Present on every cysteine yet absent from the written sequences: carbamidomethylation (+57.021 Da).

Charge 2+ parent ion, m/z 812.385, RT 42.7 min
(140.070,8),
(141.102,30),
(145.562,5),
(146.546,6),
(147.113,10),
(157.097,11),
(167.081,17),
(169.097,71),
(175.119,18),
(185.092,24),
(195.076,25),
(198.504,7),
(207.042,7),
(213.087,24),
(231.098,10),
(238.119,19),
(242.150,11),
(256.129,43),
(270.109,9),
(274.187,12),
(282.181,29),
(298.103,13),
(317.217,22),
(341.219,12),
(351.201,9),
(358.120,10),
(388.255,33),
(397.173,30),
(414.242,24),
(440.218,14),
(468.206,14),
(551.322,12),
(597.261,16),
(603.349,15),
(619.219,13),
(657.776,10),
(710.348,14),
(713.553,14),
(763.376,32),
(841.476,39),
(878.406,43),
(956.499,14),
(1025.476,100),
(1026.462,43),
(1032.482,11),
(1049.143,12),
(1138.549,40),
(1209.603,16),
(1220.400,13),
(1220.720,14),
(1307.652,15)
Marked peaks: 147.113 -> y1, 213.087 -> b2-H2O, 231.098 -> b2, 238.119 -> internal SPA-H2O, 242.150 -> internal AGI, 256.129 -> internal SPA, 282.181 -> internal PAI, 317.217 -> y3, 388.255 -> y4, 397.173 -> b4-H2O, 468.206 -> b5-H2O, 603.349 -> y6, 763.376 -> y7, 878.406 -> y8, 1025.476 -> y9, 1138.549 -> y10, 1209.603 -> y11
Leading candidate: ETSPAIFDCSQAGIK
Est. probability: 99%
PTMs: only the fixed ones
Formula: C69H110N18O25S
Theoretical neutral mass: 1622.7610 Da
Intensity explained: 46%
Bond coverage: 10 of 14
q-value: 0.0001
Residues whose order the peaks leave open: E1-T2, S3-P4, S10-Q11, G13-I14

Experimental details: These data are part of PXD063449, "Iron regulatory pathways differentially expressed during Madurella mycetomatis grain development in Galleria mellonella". Species sampled: Madurella mycetomatis. Conditions of this sample: strain: MM55; material: mycelia; treatment: iron limitation; time: 7 days; medium: iron-deplete yeast nitrogen base with glucose and glutamine, pH 6.5; extract: SDS lysate, FASP tryptic digest. Digestion protease: trypsin. Mass spectrometer Q Exactive, fragmentation HCD.